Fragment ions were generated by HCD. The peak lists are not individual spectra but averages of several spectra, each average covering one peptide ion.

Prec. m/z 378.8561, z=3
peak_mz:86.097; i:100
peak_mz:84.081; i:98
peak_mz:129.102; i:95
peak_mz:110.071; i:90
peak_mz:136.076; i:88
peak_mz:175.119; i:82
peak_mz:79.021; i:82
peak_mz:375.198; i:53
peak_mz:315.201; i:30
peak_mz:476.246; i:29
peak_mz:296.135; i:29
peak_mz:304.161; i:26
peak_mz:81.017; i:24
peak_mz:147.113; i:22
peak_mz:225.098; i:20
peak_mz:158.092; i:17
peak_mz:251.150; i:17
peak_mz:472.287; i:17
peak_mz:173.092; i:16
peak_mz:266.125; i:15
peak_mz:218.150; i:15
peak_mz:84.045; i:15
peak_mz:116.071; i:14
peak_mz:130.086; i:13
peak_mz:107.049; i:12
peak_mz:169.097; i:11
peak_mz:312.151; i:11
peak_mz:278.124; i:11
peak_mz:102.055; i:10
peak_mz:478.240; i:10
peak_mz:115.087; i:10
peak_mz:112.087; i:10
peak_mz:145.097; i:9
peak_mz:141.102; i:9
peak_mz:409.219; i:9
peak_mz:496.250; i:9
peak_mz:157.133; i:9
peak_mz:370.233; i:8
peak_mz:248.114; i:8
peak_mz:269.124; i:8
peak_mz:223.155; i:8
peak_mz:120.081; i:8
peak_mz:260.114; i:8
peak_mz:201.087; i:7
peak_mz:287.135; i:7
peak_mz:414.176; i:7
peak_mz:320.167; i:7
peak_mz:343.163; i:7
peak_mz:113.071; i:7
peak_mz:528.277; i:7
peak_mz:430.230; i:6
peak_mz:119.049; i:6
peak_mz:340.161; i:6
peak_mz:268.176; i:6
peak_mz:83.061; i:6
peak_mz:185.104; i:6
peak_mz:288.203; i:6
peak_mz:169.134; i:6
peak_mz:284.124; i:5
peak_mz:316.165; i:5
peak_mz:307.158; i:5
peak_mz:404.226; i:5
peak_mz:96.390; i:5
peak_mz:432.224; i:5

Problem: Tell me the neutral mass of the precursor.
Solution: In daltons, 1133.546, from (m/z − 1.00728) × 3.

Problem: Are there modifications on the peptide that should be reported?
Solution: No modifications to list.

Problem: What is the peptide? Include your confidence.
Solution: ASHLSYTAER
Conf.: very strong, 99%
Not ruled out: none found

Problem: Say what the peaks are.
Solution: [(175.119, "y1"), (304.161, "y2"), (375.198, "y3"), (476.246, "y4"), (296.135, "b3"), (409.219, "b4"), (496.250, "b5"), (158.092, "y1-NH3"), (287.135, "y2-NH3"), (278.124, "b3-H2O"), (478.240, "b5-H2O"), (145.097, "internal-TA-CO"), (173.092, "internal-TA"), (201.087, "internal-AE"), (223.155, "internal-HL-CO"), (225.098, "internal-SH"), (251.150, "internal-HL"), (84.045, "imm E-H2O"), (86.097, "imm L/I"), (102.055, "imm E"), (110.071, "imm H"), (112.087, "imm R-NH3"), (136.076, "imm Y")]

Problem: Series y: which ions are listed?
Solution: y1, y2, y3 and y4.

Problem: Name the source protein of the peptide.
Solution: Hydrogenase maturation factor HypD (hypD, P24192), residues 24 to 33.

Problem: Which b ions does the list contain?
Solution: b3, b4 and b5.

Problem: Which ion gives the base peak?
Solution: You are looking at imm L/I at m/z 86.097, which corresponds to the immonium ion of leucine or isoleucine.